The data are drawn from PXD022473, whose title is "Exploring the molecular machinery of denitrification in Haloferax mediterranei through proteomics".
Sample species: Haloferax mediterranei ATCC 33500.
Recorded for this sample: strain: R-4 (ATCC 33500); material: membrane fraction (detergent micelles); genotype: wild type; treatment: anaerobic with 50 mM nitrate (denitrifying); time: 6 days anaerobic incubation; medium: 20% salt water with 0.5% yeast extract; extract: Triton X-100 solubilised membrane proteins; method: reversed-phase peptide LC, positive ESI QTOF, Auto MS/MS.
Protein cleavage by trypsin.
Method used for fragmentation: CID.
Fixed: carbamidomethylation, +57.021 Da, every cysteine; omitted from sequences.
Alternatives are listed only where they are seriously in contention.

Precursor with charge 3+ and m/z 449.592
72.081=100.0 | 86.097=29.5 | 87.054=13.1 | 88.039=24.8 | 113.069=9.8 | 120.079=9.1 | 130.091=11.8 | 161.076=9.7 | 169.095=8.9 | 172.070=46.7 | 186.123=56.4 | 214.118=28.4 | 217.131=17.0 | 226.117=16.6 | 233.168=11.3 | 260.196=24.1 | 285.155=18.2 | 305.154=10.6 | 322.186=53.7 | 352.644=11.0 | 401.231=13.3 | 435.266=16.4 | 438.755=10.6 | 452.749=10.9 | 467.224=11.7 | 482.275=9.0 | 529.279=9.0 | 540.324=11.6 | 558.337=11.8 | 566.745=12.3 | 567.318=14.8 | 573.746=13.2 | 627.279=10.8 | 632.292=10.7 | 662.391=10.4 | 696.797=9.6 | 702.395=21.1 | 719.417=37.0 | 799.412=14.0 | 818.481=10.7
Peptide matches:
1. NVAPFVGNLIFR [0.99]
PTMs: none; Explained intensity: 65%; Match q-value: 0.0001
Fragment matches: immonium V at 72.081; immonium L/I at 86.097; a(1) at 87.054; immonium F at 120.079; internal AP at 169.095; internal GN at 172.070; a(2) at 186.123; b(2) at 214.118; b(3) at 285.155; y(2) at 322.186; y(7)-17(2+) at 401.231; y(3) at 435.266; b(5) at 529.279; y(10)(2+) at 567.318; y(5) at 662.391; y(6)-17 at 702.395; y(6) at 719.417; b(8) at 799.412; y(7) at 818.481